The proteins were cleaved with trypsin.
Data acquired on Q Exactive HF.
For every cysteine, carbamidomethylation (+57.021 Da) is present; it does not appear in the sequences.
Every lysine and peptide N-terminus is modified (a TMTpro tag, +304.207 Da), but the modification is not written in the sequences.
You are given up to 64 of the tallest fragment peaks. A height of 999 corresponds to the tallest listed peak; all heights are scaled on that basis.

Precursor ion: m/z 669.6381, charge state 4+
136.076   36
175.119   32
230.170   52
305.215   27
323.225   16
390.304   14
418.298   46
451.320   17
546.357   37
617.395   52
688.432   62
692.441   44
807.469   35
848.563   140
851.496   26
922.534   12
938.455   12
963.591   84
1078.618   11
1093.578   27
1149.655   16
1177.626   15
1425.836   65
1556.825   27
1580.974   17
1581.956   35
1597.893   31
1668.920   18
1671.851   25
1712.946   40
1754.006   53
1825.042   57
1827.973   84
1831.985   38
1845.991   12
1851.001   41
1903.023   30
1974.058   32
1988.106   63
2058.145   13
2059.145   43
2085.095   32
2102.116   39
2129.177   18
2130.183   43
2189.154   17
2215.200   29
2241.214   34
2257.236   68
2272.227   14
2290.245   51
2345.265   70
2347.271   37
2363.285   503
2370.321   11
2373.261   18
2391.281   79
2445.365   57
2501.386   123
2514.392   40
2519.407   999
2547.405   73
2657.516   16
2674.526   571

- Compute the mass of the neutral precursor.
  Using (m/z − 1.00728) × 4, the mass is 2674.523 Da.

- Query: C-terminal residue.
  Arginine, written R.

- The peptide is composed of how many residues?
  Residues: 16.

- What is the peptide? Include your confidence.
  LQAAYAGDKADDIQKR, confident, 99%

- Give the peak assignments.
  - 848.563: y4
- 963.591: y5
- 1827.973: b12
- 1988.106: y12
- 688.432: b4
- 1825.042: y11
- 1754.006: y10
- 617.395: b3
- 418.298: b1
- 2130.183: y14
- 2059.145: y13
- 1712.946: b11
- 546.357: b2
- 136.076: imm(Y)
- 1581.956: y8
- 2241.214: y15-17
- 175.119: y1
- 305.215: cleaved tag
- 851.496: b5
- 1149.655: y7
- 390.304: a1
- 922.534: b6
- 1078.618: y6

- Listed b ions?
  b1, b2, b3, b4, b5, b6, b11 and b12.

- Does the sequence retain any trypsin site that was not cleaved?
  2 (after K9 and K15).

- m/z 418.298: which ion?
  Assignment for m/z 418.298: b1, i.e. the first residue (L), charge 1+.

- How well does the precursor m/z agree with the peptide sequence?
  The calculated value is m/z 669.6379, and the resulting error is +0.3 ppm.